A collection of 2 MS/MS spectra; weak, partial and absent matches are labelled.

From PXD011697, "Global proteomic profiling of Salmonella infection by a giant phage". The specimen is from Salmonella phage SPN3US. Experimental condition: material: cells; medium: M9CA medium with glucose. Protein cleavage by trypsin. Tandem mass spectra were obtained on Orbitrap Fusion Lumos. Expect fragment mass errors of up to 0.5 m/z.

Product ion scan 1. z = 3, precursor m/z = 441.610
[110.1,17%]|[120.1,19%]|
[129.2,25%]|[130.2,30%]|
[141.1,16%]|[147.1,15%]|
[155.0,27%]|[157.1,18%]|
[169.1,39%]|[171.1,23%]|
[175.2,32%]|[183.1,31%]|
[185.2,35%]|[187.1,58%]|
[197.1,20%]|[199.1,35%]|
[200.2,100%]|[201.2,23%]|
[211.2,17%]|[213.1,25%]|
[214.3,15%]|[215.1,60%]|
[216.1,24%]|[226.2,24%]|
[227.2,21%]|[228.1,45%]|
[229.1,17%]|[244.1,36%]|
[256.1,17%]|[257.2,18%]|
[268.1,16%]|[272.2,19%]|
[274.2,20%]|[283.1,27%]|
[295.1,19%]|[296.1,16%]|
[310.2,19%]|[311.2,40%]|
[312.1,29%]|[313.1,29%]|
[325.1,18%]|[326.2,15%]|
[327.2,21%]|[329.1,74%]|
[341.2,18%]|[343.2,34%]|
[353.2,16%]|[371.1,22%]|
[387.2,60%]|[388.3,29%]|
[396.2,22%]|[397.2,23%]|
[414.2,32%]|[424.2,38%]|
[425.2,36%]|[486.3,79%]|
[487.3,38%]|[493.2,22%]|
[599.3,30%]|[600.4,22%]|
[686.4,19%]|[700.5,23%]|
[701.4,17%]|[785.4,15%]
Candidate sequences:
1) NIGPAGLTLVIVR - low
2) NIGPAGLTIVIVR - low
I/L variants: identical fragment masses.
Fragment annotation (best match):
175.2 y1+ +R
274.2 y2+ +V
387.2 y3+ +I
486.3 y4+ +V
599.3 y5+ +L
700.5 y6+ +T
228.1 b2+ +NI
157.1 y1-H2O+
268.1 b3-NH3+
200.2 a2+
256.1 y2-H2O+ or b6++
257.2 a3+ or y2-NH3+

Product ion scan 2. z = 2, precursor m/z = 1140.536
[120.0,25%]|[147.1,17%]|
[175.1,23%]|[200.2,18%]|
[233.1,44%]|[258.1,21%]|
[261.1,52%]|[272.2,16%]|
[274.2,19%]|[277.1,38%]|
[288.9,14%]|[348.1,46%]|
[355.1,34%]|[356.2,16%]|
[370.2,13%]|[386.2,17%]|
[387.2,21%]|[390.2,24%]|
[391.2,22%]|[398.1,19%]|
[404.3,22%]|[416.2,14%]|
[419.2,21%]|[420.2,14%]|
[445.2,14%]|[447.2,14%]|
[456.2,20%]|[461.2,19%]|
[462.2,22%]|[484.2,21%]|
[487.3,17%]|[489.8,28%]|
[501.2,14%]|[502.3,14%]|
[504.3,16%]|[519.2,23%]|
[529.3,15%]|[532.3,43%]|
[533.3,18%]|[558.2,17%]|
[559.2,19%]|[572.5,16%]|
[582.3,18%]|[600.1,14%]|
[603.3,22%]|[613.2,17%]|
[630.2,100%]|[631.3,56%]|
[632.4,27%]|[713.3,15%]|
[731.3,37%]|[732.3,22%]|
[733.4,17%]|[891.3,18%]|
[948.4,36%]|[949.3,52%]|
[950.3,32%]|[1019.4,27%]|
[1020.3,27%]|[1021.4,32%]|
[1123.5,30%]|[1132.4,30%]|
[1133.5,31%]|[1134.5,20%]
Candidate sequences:
1) LFEAAAQC[+57.0215]SGILAGC[+57.0215]TPEQEK - low
2) LFEAAAQC[+57.0215]SGLLAGC[+57.0215]TPEQEK - low
I/L variants: identical fragment masses.
Fragment annotation (best match):
147.1 y1+ +K
404.3 y3+ +QE
630.2 y5+ +PE
948.4 y8+ +GC[+57.0215]T
1019.4 y9+ +A
1132.4 y10+ +L
261.1 b2+ +LF
390.2 b3+ +E
461.2 b4+ +A
532.3 b5+ +A
603.3 b6+ +A
258.1 y2-H2O+
386.2 y3-H2O+
387.2 y3-NH3+
233.1 a2+
504.3 a5+
713.3 b7-H2O+ or y6-H2O+
731.3 y6+ or b7+
891.3 y7+ or b8+
120.0 imm F